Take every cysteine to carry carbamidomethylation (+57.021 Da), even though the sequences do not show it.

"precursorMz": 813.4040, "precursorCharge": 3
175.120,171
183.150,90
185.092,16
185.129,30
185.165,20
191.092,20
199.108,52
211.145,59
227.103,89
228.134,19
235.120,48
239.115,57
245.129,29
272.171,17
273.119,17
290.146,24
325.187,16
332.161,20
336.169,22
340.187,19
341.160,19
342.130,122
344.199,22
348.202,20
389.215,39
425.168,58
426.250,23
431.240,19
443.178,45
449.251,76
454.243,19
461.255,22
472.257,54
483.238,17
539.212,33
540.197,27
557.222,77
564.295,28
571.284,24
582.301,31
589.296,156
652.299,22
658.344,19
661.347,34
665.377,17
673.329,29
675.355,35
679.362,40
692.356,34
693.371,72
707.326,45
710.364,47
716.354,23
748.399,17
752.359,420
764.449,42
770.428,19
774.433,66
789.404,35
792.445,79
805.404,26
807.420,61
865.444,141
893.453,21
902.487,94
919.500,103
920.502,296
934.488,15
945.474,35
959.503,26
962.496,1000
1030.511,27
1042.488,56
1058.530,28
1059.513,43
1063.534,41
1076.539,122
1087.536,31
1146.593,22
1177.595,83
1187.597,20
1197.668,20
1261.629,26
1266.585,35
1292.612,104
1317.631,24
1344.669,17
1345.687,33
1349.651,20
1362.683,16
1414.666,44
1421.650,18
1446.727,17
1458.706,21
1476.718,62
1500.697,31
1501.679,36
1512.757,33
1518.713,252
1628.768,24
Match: LPHTPFVQPEDTNPLYEAVDR (confident)
Chemical formula: C110H164N28O35
Calculated mass: 2437.1914 Da
Precursor mass error: -0.5 ppm
Explained intensity: 77%
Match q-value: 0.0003
Precursor neutral mass: 2437.190 Da
Order not shown by the fragments: L1-P2, P5-F6, E17-A18
Ions assigned: y1 (175.120) | a2 (183.150) | int(TP) (199.108) | b2 (211.145) | int(PE) (227.103) | int(VQ) (228.134) | int(PH) (235.120) | int(HT) (239.115) | int(PF) (245.129) | y2-NH3 (273.119) | y2 (290.146) | int(VQP) (325.187) | int(PHT) (336.169) | int(PED) (342.130) | int(PFV) (344.199) | b3 (348.202) | y3 (389.215) | b4-H2O (431.240) | int(PEDT) (443.178) | b4 (449.251) | int(PFVQ) (472.257) | int(HTPF) (483.238) | int(PEDTN) (557.222) | y5-H2O (571.284) | y5 (589.296) | a6 (665.377) | b12-NH3²⁺ (673.329) | b6-H2O (675.355) | int(PHTPFV) (679.362) | b6 (693.371) | y6 (752.359) | a7 (764.449) | b7-H2O (774.433) | b7 (792.445) | y7 (865.444) | b8-H2O (902.487) | b8 (920.502) | y8-NH3 (945.474) | y8 (962.496) | y9-H2O (1058.530) | y9-NH3 (1059.513) | y9 (1076.539) | b10 (1146.593) | y10 (1177.595) | b11 (1261.629) | y11 (1292.612) | b12-H2O (1344.669) | b12 (1362.683) | y12 (1421.650) | b13-H2O (1458.706) | b13 (1476.718) | y13-H2O (1500.697) | y13-NH3 (1501.679) | y13 (1518.713) | y14-H2O (1628.768)

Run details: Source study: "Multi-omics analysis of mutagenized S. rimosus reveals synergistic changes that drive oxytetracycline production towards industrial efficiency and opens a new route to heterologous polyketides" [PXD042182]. The sample was taken from Streptomyces rimosus subsp. rimosus. Conditions of this sample: material: cells. Peptides were generated by digestion with trypsin. MS/MS acquired on Q Exactive HF. The software merged each recognised isotope cluster into one peak at charge 1.